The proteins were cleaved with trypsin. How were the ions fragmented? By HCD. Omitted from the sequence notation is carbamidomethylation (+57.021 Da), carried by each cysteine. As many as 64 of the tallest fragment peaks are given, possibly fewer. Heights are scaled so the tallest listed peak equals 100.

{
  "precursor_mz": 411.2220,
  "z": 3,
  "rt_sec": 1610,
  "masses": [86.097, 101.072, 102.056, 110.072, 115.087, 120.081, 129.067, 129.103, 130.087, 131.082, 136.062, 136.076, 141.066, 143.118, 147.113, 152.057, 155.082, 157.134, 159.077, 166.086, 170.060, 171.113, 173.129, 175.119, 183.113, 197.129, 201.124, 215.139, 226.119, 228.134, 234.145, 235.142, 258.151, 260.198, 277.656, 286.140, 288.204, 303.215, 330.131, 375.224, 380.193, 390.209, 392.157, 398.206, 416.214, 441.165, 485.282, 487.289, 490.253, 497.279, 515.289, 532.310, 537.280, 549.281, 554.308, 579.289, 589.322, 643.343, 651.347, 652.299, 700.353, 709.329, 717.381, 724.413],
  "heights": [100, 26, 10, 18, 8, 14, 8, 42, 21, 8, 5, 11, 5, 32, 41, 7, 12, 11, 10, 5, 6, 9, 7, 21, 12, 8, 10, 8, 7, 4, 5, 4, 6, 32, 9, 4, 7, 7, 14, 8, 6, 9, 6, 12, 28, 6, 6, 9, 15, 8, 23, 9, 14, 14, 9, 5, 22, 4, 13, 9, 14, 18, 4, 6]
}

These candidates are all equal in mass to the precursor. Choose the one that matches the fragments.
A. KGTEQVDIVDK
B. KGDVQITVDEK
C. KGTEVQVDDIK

Final answer: C, KGTEVQVDDIK.

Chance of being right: 0.99
Peak assignments: {"147.11": "y1", "260.20": "y2", "375.22": "y3", "490.25": "y4", "589.32": "y5", "717.38": "y6", "416.21": "b4", "515.29": "b5", "643.34": "b6", "129.10": "y1-18", "130.09": "y1-17", "700.35": "y6-17", "398.21": "b4-18", "487.29": "a5", "330.13": "internal VDD", "86.10": "Imm-L/I", "101.07": "Imm-Q", "102.06": "Imm-E"}